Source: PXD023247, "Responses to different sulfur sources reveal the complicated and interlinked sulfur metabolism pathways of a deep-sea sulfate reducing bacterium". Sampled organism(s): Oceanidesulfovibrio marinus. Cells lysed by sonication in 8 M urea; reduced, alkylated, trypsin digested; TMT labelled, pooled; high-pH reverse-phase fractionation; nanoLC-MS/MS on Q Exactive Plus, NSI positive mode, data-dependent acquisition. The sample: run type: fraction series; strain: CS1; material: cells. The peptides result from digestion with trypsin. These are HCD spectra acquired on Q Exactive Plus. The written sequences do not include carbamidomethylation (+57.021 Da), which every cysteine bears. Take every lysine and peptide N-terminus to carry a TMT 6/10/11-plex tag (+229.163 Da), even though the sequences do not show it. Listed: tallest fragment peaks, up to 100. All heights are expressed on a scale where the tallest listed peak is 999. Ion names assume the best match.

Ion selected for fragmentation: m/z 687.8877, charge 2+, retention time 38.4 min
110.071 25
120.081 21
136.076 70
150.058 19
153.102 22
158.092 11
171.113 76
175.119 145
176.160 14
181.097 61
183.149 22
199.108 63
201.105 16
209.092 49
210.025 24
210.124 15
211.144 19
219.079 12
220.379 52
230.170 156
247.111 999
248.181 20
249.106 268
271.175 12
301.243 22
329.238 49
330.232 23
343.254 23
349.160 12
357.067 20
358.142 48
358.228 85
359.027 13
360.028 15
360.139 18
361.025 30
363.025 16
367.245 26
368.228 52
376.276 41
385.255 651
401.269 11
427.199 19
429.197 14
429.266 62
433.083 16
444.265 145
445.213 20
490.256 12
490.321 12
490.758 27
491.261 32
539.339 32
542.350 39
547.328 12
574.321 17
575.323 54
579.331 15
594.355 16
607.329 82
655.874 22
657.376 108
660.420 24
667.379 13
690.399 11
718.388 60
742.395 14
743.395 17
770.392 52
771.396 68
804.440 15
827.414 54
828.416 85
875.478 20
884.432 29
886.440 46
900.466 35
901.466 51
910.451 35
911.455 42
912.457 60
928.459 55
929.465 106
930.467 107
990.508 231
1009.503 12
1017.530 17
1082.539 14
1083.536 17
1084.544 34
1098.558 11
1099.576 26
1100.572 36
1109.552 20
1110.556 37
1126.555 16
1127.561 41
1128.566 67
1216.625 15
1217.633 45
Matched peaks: 175.12 (y1), 385.26 (y3), 718.39 (y6), 1017.53 (y9), 358.23 (b1), 429.27 (b2), 542.35 (b3), 657.38 (b4), 804.44 (b5), 875.48 (b6), 990.51 (b7), 158.09 (y1-NH3), 271.18 (y2-NH3), 367.25 (y3-H2O), 368.23 (y3-NH3), 929.47 (y8-NH3), 330.23 (a1), 401.27 (a2), 120.08 (imm(F)), 230.17 (whole tag), 930.47 (y8-NH3 M+1)
Peptide call: QAIDFADPIR
Probability correct: 90%
Also possible: none
Modifications: only the fixed ones | Chemical formula: C59[13C]4H100N15[15N]O18 | Calculated monoisotopic mass: 1373.7506 Da | Intensity explained: 34% | Backbone bonds with an ion: 8 of 9 | Taxon: Oceanidesulfovibrio marinus | Residues whose order the peaks leave open: P8-I9